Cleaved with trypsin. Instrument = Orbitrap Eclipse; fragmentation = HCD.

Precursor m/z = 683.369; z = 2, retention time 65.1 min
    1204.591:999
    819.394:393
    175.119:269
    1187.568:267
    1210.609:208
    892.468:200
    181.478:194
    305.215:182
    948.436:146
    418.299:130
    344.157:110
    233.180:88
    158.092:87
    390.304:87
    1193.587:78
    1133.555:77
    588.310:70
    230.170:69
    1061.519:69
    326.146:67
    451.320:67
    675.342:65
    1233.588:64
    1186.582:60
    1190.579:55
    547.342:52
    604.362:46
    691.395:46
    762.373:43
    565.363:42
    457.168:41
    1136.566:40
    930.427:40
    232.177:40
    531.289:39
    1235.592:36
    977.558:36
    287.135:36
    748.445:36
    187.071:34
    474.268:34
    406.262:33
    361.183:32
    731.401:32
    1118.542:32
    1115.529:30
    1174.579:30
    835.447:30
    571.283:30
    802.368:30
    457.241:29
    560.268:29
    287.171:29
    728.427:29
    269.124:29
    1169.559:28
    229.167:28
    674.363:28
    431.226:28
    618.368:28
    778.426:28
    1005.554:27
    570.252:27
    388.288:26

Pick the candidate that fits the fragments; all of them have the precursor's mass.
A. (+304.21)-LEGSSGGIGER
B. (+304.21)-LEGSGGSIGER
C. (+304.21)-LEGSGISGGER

Best fit: A

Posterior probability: 0.99
Marked peaks: y1-NH3 = 158.092 | y1 = 175.119 | y2-NH3 = 287.135 | tag ion = 305.215 | y3-NH3 = 344.157 | y3 = 361.183 | a1 = 390.304 | b1 = 418.299 | y4-NH3 = 457.241 | y4 = 474.268 | y5 = 531.289 | b2 = 547.342 | y6-NH3 = 571.283 | y6 = 588.310 | b3 = 604.362 | prec-H2O(2+) = 674.363 | y7 = 675.342 | b4 = 691.395 | y8 = 762.373 | b5 = 778.426 | y9-NH3 = 802.368 | y9 = 819.394 | b6 = 835.447 | b7 = 892.468 | y10-H2O = 930.427 | y10 = 948.436 | a8 = 977.558 | b8 = 1005.554